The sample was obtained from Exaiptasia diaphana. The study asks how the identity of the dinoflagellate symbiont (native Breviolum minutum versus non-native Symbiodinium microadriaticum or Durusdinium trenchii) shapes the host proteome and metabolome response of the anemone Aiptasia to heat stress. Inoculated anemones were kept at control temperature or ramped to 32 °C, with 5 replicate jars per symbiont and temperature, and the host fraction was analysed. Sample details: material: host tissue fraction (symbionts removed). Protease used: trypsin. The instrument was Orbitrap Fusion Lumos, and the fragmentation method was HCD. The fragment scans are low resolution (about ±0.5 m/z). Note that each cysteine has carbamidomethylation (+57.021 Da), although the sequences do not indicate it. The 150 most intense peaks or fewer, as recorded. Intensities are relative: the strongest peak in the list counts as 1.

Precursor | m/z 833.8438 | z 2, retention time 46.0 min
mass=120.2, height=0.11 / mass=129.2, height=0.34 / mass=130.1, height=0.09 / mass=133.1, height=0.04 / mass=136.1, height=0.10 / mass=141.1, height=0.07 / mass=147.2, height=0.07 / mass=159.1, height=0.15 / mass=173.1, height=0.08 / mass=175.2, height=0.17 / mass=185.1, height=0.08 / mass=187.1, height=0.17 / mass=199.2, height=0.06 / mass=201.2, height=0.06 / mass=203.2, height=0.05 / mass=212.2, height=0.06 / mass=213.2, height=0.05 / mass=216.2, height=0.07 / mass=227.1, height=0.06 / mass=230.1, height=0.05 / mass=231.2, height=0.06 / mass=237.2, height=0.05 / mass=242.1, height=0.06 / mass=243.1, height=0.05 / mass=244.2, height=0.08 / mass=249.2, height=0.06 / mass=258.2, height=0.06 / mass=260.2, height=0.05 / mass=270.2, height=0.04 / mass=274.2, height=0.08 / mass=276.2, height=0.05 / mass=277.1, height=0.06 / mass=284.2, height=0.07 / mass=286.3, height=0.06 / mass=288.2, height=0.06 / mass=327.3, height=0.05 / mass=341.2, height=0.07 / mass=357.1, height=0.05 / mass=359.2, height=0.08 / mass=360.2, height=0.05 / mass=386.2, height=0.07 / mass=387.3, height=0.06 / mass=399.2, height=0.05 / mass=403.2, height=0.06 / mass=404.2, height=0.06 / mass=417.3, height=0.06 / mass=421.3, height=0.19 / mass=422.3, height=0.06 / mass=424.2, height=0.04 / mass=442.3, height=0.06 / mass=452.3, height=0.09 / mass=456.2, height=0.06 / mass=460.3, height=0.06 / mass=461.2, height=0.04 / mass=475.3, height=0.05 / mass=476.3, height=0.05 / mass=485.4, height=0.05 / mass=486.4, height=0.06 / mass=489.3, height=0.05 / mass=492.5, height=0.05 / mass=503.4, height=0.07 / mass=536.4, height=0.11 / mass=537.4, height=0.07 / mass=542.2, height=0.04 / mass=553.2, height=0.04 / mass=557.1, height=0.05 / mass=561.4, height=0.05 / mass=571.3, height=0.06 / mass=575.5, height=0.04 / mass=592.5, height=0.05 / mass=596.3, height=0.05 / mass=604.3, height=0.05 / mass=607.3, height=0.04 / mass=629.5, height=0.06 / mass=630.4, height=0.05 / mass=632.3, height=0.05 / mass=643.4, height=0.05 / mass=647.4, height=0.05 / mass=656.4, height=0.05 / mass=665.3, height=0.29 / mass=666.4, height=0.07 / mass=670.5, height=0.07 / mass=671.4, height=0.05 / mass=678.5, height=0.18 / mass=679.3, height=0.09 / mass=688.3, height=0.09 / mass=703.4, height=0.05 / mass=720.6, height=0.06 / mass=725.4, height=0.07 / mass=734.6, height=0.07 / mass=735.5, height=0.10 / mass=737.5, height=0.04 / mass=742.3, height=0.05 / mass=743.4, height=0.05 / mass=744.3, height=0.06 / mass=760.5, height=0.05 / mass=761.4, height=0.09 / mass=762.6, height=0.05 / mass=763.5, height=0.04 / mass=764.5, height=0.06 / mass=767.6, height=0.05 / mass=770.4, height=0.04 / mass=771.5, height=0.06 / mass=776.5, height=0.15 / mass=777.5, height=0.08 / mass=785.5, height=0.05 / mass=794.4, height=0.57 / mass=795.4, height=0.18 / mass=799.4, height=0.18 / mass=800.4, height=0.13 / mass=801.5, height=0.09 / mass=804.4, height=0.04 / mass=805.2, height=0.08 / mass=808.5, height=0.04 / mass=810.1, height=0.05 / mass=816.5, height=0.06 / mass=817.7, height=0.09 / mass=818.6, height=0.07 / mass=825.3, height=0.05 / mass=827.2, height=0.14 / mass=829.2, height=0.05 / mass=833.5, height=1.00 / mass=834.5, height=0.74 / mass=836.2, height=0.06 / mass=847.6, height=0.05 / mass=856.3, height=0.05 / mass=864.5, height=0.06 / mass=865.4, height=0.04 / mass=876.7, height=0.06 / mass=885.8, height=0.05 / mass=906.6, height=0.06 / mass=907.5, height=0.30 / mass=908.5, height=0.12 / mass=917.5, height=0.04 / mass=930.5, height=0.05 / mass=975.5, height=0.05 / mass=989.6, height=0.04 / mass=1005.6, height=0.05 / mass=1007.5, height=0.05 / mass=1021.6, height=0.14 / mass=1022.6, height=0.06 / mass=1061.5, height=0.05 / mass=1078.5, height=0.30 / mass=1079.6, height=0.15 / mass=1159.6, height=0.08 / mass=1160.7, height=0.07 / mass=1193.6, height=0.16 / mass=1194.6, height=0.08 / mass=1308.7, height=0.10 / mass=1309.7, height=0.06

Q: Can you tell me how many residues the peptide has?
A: 15 residues.

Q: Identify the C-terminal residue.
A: The residue is arginine (R).

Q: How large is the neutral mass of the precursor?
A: Using (m/z − 1.00728) × 2, the mass is 1665.673 Da.

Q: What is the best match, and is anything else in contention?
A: GEGDDDGNIEEDFVR
Assignment confidence: confident

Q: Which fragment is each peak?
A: 120.2 -> immonium F, 159.1 -> a2, 175.2 -> y1, 187.1 -> b2, 216.2 -> a3, 244.2 -> b3, 274.2 -> y2, 341.2 -> b4-H2O, 359.2 -> b4, 421.3 -> y3, 422.3 -> y3 13C, 456.2 -> b5-H2O, 536.4 -> y4, 571.3 -> b6-H2O, 647.4 -> y5-H2O, 665.3 -> y5, 666.4 -> y5 13C, 742.3 -> b8-H2O, 794.4 -> y6, 795.4 -> y6 13C, 856.3 -> b9-NH3, 907.5 -> y7, 908.5 -> y7 13C, 1021.6 -> y8, 1022.6 -> y8 13C, 1061.5 -> y9-NH3, 1078.5 -> y9, 1079.6 -> y9 13C, 1193.6 -> y10, 1194.6 -> y10 13C, 1308.7 -> y11, 1309.7 -> y11 13C

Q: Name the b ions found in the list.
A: b2, b3 and b4.

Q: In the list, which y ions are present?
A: y1, y2, y3, y4, y5, y6, y7, y8, y9, y10 and y11.

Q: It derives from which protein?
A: NADPH--cytochrome P450 reductase (A0A913Y6B4), residues 198 to 212.

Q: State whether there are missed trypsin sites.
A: No missed sites.